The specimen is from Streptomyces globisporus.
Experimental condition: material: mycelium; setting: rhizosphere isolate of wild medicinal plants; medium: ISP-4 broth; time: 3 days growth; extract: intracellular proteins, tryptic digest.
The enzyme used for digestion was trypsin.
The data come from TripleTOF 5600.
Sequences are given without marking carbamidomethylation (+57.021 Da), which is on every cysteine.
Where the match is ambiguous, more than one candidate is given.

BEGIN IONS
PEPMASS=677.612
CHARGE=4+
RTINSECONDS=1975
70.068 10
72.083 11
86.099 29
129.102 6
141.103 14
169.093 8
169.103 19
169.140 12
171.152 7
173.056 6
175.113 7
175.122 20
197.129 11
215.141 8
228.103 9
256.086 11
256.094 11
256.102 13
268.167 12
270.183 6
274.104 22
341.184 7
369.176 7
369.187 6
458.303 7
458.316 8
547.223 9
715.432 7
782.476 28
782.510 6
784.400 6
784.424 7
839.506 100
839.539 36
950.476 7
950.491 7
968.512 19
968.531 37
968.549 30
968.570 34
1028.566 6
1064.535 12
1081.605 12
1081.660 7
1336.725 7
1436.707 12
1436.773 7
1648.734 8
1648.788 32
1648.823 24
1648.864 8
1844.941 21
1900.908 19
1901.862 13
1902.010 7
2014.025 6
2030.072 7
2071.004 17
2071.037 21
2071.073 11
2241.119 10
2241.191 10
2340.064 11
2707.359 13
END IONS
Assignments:
175.122  y1 +R
715.432  y6
1064.535  y9 +AYD
1436.707  y12 +KED
1648.788  y14 +PD
1844.941  y16 +PV
268.167  b3 +APV
141.103  a2
70.068  immonium P
72.083  immonium V
86.099  immonium L/I
Peptide call: APVVVAVGLGPVPDKEDAYDAEALRR [0.90]
Chemical formula: C120H195N33O38; Calculated mass: 2706.4341 Da; Intensity explained: 19%; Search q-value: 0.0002; Residues the ladder does not order: A1-V3, V4-G10, P11-V12, P13-D14, K15-D17, A18-D20, A21-R25